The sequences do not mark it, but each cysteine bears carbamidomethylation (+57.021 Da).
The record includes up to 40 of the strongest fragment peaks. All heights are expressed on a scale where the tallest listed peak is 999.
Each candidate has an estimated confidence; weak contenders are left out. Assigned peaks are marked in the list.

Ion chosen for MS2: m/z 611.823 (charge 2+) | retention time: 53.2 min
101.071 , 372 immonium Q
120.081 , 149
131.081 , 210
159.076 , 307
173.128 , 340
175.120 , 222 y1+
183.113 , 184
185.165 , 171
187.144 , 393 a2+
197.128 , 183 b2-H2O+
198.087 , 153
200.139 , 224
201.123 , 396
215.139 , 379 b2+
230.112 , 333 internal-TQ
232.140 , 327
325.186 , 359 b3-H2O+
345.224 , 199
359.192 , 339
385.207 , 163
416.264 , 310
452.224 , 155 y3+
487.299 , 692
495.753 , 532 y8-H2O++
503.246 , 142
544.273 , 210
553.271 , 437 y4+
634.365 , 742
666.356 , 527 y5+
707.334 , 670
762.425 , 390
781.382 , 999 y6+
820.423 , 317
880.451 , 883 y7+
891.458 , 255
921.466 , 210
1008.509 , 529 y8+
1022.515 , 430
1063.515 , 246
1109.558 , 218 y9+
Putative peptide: ITQVDLTYNR
Confidence: secure, 99%
Alternatives: -
Modified residues: none
Monoisotopic mass: 1221.6354 Da
Explained intensity: 46%

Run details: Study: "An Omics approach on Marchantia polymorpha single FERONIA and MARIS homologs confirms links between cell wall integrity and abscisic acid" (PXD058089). The biological material was derived from Marchantia polymorpha. Experimental condition: run type: fraction series; material: thallus with rhizoids; pooled conditions: Tak-1, Tak-2, Mpfer-1, Mpmri-1; extract: strong cation exchange fractionation; fraction: SCX fraction 5. The peptides come from proteins digested with trypsin. The measurements used Q Exactive Plus as the mass spectrometer and HCD for fragmentation.